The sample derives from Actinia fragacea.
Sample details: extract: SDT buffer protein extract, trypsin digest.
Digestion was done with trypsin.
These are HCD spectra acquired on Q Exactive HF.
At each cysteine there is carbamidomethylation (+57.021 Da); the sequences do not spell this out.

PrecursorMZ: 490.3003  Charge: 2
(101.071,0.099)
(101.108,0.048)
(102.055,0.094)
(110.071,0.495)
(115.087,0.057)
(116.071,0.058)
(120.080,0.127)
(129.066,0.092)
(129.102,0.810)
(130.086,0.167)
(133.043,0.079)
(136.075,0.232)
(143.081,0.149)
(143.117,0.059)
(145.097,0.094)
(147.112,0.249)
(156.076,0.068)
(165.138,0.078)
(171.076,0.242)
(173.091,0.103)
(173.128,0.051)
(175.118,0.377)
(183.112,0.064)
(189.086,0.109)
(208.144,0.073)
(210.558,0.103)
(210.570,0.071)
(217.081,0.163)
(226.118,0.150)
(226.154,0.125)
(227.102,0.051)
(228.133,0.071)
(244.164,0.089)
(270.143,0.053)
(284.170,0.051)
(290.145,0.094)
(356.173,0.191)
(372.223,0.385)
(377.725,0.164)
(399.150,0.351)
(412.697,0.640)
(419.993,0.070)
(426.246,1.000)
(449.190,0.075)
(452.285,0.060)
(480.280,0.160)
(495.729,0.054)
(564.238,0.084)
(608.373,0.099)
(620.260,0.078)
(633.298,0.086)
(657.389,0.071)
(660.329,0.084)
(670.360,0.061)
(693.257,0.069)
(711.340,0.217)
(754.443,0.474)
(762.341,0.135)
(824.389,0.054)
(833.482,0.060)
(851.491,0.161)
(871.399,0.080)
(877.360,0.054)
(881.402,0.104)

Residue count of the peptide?
Its length is 9 residues.

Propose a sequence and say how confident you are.
KPPTALPQK
Estimated confidence: 99%

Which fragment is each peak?
m/z 101.071: Q immonium
m/z 101.108: a1
m/z 129.102: y1-H2O
m/z 130.086: y1-NH3
m/z 147.112: y1
m/z 208.144: b2-H2O
m/z 226.154: b2
m/z 270.143: PTA internal
m/z 372.223: y3
m/z 377.725: y7^2
m/z 426.246: y8^2
m/z 480.280: PPTAL internal
m/z 608.373: b6
m/z 657.389: y6
m/z 754.443: y7
m/z 833.482: b8
m/z 851.491: y8

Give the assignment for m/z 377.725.
What appears at m/z 377.725 is y7^2, namely the last 7 residues (PTALPQK), charge 2+.